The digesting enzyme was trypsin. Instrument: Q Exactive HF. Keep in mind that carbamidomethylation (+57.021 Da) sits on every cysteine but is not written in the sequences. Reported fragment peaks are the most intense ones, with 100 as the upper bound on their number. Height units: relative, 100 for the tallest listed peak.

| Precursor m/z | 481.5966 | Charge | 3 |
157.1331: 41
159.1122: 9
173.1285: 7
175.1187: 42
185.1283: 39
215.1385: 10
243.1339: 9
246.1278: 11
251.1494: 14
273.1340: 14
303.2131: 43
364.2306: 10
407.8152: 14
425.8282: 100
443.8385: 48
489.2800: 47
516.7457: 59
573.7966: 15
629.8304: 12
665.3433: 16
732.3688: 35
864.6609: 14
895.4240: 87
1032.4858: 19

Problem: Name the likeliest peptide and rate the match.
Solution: IALLHYQDGEKR
Estimated confidence: almost certain

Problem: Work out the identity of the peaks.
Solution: 157.1331 is a2, 175.1187 is y1, 185.1283 is b2, 251.1494 is int. LH, 303.2131 is y2, 489.2800 is y4, 516.7457 is y8(2+), 629.8304 is y10(2+), 665.3433 is y11(2+), 732.3688 is y6, 895.4240 is y7, 1032.4858 is y8